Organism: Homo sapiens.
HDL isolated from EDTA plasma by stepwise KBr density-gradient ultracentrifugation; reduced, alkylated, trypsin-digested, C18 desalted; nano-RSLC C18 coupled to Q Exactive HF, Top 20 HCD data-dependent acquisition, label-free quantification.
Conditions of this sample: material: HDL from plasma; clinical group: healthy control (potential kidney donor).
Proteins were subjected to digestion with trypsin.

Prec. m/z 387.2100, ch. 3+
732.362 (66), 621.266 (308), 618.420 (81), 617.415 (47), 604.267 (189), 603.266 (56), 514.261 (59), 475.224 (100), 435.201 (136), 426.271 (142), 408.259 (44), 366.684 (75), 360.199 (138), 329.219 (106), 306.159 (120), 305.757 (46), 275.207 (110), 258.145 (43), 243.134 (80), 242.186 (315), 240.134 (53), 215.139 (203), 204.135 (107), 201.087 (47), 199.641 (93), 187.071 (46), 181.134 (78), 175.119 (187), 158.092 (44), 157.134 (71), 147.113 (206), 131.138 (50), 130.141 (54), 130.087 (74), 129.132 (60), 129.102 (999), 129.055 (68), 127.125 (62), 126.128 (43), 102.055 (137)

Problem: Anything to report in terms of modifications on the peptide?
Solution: No modification to report.

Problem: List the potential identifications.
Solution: KLSPLGEEMR
Match probability: 99%

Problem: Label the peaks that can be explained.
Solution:
- 102.055: imm(E)
- 158.092: y1-NH3
- 175.119: y1
- 242.186: b2
- 306.159: y2
- 329.219: b3
- 408.259: b4-H2O
- 426.271: b4
- 435.201: y3
- 621.266: y5

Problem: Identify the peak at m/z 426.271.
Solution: The m/z 426.271 peak is b4, meaning the first 4 residues (KLSP), charge 1+.

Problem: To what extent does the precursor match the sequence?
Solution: m/z (calc) = 387.2095; error = +1.3 ppm.

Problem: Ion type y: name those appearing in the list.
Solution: y1, y2, y3 and y5.